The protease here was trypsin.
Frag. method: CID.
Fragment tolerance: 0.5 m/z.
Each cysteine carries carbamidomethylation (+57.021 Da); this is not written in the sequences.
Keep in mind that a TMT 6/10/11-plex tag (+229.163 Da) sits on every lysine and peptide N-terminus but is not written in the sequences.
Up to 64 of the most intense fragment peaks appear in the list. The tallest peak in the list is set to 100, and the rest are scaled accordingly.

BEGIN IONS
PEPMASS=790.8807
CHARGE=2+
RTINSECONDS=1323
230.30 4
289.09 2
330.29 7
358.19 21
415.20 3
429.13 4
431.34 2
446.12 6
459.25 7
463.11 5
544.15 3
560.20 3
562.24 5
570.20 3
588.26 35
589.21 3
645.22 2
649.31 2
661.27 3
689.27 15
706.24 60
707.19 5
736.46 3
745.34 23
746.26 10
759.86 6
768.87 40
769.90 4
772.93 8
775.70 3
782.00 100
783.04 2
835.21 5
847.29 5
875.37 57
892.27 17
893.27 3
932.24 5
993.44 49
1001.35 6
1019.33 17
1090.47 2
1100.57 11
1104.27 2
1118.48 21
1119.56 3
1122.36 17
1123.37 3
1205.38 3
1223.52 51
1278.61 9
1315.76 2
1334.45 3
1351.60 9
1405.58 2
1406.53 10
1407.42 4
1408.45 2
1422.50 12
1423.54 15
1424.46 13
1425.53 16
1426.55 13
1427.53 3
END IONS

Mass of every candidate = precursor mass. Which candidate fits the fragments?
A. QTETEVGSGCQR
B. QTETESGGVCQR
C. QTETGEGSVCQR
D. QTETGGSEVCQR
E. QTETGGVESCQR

Final answer: C, QTETGEGSVCQR.

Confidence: 0.99
Annotated peaks: y3 463.11, y4 562.24, y5 649.31, y6 706.24, y7 835.21, y8 892.27, y9 993.44, y10 1122.36, y11 1223.52, b1 358.19, b2 459.25, b3 588.26, b4 689.27, b5 746.26, b6 875.37, b7 932.24, b8 1019.33, b9 1118.48, b10 1278.61, b11 1406.53, y3-NH3 446.12, y4-H2O 544.15, y11-H2O 1205.38, b3-H2O 570.20, b8-H2O 1001.35, b9-H2O 1100.57, a1 330.29, a2 431.34, a3 560.20, a4 661.27, a6 847.29, a9 1090.47, precursor-H2O^2+ 782.00, b3 13C 589.21, y6 13C 707.19, y8 13C 893.27, b9 13C 1119.56, y10 13C 1123.37, b11 13C 1407.42